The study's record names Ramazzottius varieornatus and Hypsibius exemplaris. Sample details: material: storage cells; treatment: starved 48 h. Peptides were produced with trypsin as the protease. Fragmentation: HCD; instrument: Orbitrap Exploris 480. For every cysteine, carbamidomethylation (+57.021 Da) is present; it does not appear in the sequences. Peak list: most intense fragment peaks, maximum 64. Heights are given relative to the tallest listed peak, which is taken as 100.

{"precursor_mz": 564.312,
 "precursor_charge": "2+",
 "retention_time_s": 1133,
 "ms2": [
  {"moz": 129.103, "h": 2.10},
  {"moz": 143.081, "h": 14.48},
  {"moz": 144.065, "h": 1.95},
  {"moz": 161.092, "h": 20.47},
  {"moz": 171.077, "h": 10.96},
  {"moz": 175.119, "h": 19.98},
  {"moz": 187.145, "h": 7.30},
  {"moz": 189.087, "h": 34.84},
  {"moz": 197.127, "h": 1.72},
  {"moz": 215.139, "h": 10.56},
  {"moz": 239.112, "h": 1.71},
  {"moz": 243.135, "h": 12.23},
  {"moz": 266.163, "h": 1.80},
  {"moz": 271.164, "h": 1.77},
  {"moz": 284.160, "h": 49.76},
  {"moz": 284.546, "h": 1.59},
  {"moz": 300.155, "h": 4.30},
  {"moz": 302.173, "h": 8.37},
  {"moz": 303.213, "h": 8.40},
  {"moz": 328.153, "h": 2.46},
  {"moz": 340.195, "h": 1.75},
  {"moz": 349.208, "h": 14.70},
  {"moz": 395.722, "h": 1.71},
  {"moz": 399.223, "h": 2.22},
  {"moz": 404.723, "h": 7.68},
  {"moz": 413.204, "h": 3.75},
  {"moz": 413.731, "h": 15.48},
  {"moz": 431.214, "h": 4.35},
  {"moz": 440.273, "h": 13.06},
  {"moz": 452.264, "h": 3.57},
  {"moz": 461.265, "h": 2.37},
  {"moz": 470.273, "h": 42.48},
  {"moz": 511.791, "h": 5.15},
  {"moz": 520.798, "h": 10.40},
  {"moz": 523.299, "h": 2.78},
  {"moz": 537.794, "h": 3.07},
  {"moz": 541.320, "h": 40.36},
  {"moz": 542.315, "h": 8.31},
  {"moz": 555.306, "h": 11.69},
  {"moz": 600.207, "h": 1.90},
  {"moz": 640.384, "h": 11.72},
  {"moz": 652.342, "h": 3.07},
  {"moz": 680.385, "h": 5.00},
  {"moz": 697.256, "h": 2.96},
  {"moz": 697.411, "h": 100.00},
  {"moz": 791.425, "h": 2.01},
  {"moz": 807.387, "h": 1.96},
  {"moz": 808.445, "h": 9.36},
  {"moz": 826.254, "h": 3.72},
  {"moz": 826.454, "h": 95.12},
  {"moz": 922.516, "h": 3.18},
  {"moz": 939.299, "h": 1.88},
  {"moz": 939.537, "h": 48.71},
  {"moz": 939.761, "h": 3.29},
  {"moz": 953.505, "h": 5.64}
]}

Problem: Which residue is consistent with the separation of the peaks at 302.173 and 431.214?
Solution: A gap of 129.041 fits glutamate (E), residue mass 129.043.

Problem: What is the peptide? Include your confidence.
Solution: STLEGVTHKR (almost certain)

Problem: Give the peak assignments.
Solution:
a2	161.092
b2-H2O	171.077
y1	175.119
internal TL-CO	187.145
b2	189.087
internal TL-H2O	197.127
internal TL	215.139
internal TH	239.112
internal LE	243.135
internal HK	266.163
b3-H2O	284.160
internal LEG	300.155
b3	302.173
y2	303.213
y6++	349.208
internal LEGV	399.223
y7-H2O++	404.723
y7++	413.731
b4	431.214
y3	440.273
y8-H2O++	461.265
y8++	470.273
y9-H2O++	511.791
y9++	520.798
y4	541.320
prec-H2O++	555.306
y5	640.384
y6-NH3	680.385
y6	697.411
y7-H2O	808.445
y7	826.454
y8-NH3	922.516
y8	939.537
b9	953.505

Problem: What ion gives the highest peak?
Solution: m/z 697.411 is identified as y6, representing the last 6 residues (GVTHKR), charge 1+.

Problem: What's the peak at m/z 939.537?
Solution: m/z 939.537 is due to y8, that is, the last 8 residues (LEGVTHKR), charge 1+.

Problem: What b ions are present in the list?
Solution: b2, b3, b4 and b9.

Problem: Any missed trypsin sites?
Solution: 1 skipped, after K9.